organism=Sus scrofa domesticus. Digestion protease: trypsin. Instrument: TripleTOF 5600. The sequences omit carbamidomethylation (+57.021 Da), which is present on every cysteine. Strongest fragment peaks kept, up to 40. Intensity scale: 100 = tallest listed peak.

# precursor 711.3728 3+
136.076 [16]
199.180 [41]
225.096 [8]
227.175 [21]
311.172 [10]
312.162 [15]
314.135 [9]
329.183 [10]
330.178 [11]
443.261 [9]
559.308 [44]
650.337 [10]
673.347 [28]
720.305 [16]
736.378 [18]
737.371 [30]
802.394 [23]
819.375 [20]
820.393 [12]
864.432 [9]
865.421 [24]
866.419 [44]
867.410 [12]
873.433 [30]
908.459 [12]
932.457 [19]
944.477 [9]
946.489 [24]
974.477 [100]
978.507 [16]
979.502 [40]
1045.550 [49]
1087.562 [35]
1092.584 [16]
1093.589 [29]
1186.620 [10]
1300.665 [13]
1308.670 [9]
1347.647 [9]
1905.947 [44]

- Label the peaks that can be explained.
  559.308 (y5) | 673.347 (y6) | 802.394 (y7) | 873.433 (y8) | 974.477 (y9) | 1087.562 (y10) | 1186.620 (y11) | 1300.665 (y12) | 1905.947 (y17) | 227.175 (b2) | 946.489 (b8) | 1045.550 (b9) | 944.477 (y17-H2O++) | 443.261 (b4-H2O) | 199.180 (a2) | 225.096 (internal SH) | 314.135 (internal PDT) | 136.076 (imm. Y)

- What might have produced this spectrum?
  1) LLYAFSHNVLTAENPDTVK (prob. 0.99)